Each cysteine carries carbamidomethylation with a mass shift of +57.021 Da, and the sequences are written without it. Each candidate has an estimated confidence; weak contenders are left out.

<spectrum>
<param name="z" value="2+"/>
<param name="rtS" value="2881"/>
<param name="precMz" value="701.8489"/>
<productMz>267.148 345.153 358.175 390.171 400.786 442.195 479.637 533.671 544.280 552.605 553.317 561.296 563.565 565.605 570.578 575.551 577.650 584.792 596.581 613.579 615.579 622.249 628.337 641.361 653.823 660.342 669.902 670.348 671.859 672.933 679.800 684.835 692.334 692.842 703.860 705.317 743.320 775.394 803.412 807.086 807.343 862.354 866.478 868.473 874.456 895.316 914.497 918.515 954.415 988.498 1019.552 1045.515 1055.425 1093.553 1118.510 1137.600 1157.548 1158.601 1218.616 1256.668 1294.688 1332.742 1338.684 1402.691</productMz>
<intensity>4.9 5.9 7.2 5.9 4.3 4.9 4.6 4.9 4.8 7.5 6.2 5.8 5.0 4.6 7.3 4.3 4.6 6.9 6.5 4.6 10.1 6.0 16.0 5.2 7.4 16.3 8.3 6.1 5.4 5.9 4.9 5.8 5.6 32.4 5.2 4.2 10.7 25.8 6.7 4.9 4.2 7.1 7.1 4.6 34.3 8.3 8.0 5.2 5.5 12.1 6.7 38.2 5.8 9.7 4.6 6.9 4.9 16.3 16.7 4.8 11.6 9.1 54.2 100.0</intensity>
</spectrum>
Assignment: M[+15.9949]PIGNVDVSIDAR
Chance of being right: 0.99
PTMs: oxidation on M1
Error: -6.4 ppm
Intensity explained: 45%
Residues the ladder does not order: S9-D11, A12-R13
Ion assignments: [(358.175, "b3"), (544.280, "y5-NH3"), (561.296, "y5"), (628.337, "y12++"), (692.842, "precursor-H2O++"), (743.320, "b7"), (775.394, "y7"), (874.456, "y8"), (988.498, "y9"), (1045.515, "y10"), (1157.548, "b11"), (1158.601, "y11"), (1402.691, "precursor")]

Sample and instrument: The proteins underwent trypsin digestion. Measured on timsTOF Pro.